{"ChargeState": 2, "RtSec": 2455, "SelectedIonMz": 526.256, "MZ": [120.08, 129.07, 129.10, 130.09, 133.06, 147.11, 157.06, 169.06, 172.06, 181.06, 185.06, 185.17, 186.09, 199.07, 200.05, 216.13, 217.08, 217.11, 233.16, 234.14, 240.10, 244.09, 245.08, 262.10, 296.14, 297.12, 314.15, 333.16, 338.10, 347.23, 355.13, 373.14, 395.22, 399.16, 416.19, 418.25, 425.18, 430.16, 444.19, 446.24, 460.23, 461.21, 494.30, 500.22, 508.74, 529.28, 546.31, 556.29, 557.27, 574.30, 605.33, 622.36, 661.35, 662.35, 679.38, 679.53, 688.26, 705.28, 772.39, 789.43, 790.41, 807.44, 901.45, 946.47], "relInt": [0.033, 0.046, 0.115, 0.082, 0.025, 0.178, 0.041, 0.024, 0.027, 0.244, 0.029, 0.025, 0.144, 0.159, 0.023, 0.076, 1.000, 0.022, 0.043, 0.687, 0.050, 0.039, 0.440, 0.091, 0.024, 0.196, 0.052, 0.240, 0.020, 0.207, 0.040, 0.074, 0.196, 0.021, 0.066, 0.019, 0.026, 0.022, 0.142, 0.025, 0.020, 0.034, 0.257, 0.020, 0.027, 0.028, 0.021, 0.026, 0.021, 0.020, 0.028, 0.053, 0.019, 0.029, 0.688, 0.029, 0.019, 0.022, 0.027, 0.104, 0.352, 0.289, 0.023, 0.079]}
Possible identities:
1. DEQGQFISK (99%)
Modifications: none
Formula: C45H70N12O17
Matched intensity: 76%
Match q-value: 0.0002
Taxon: Ramazzottius varieornatus
Explained peaks: 120.08: F immonium | 129.10: y(1)-H2O | 130.09: y(1)-NH3 | 147.11: y(1) | 186.09: internal QG | 216.13: y(2)-H2O | 217.08: a(2) | 234.14: y(2) | 245.08: b(2) | 314.15: internal QGQ | 333.16: internal GQF | 347.23: y(3) | 355.13: b(3)-H2O | 373.14: b(3) | 395.22: y(7)-H2O 2+ | 430.16: b(4) | 446.24: internal GQFI | 460.23: y(8)-NH3 2+ | 461.21: internal QGQF | 494.30: y(4) | 605.33: y(5)-NH3 | 622.36: y(5) | 662.35: y(6)-NH3 | 679.38: y(6) | 688.26: b(6)-NH3 | 705.28: b(6) | 789.43: y(7)-H2O | 790.41: y(7)-NH3 | 807.44: y(7)

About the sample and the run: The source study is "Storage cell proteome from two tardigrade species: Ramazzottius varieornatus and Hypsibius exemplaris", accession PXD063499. Species listed for the study: Ramazzottius varieornatus and Hypsibius exemplaris. Two tardigrade species with different desiccation tolerance were compared by proteomics of their isolated storage cells, aiming to identify protein differences that could explain the tolerance disparity. Storage cells were isolated from starved adult animals of each species. Conditions of this sample: material: storage cells; treatment: starved 48 h. Peptides were generated by digestion with trypsin. Fragmentation by HCD; spectra measured on Orbitrap Exploris 480.